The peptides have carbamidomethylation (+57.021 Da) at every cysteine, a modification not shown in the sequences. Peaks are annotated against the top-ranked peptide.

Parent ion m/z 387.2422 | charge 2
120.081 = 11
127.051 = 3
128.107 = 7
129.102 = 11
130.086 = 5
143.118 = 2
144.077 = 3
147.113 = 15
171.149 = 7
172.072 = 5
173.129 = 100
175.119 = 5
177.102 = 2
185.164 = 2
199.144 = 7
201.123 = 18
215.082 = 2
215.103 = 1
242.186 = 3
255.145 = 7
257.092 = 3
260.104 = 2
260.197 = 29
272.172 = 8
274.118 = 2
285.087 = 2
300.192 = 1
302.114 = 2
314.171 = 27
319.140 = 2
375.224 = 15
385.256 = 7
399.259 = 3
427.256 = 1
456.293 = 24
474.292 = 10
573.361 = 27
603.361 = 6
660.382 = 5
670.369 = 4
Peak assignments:
129.102	y1-H2O
130.086	y1-NH3
147.113	y1
171.149	int(VV-CO)
173.129	a2
199.144	int(VV)
201.123	b2
215.103	int(VD)
242.186	y2-H2O
260.197	y2
300.192	b3
314.171	int(VVD)
375.224	y3
399.259	b4
427.256	int(IVVD)
474.292	y4
573.361	y5
Top hit: SIVVDLK
Confidence in the match: 98%
Mods: none
Chemical formula: C35H64N8O11
Calculated mass: 772.4695 Da
Error: +0.5 ppm
Backbone bonds with an ion: 5 of 6
Probable co-eluting peptide: NGFALPR/2 at m/z 387.72, with b2 172.072, y1 175.119, y2 272.172, b3 319.140, y3 385.256, y4 456.293, y5 603.361, y6 660.382

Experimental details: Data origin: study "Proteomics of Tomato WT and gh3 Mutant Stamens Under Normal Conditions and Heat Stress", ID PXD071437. Sample from Solanum lycopersicum. Experimental condition: strain: Micro-Tom; material: stamens from 10 mm floral buds. Protease for the digest: trypsin. Which instrument? Q Exactive.